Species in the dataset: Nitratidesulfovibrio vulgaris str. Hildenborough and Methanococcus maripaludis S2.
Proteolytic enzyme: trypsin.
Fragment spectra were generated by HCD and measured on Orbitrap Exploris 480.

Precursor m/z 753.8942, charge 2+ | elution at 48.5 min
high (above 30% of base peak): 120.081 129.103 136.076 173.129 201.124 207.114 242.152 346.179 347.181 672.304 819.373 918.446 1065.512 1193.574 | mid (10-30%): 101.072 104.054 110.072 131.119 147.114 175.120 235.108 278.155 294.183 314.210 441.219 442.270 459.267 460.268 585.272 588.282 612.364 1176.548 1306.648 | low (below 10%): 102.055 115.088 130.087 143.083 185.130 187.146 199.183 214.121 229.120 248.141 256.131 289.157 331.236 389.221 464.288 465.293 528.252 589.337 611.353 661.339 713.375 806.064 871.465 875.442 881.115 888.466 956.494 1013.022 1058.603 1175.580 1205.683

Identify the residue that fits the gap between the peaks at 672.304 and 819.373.
The observed gap, 147.069, agrees with the residue mass of phenylalanine (F), 147.068.

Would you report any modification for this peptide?
No reportable modification.

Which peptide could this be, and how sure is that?
SLLQFVFSGSYMK
Posterior probability: 0.99
Competing matches: none

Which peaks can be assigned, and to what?
101.072 [Imm-Q], 104.054 [Imm-M], 120.081 [Imm-F], 129.103 [y1-H2O], 130.087 [y1-NH3], 136.076 [Imm-Y], 147.114 [y1], 173.129 [a2], 201.124 [b2], 207.114 [internal-FS-CO], 235.108 [internal-FS], 242.152 [internal-LQ], 278.155 [y2], 314.210 [b3], 389.221 [internal-LQF], 441.219 [y3], 442.270 [b4], 528.252 [y4], 585.272 [y5], 588.282 [y10-H2O++], 589.337 [b5], 672.304 [y6], 819.373 [y7], 918.446 [y8], 1065.512 [y9], 1176.548 [y10-NH3], 1193.574 [y10], 1306.648 [y11]

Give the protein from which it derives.
HD domain-containing protein (DVU_2517, Q728T5, Nitratidesulfovibrio vulgaris), residues 7 to 19.

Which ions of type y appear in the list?
y1, y2, y3, y4, y5, y6, y7, y8, y9, y10 and y11.

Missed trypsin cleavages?
There are none.

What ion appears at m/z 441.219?
The peak at m/z 441.219 belongs to y3, i.e. the last 3 residues (YMK), charge 1+.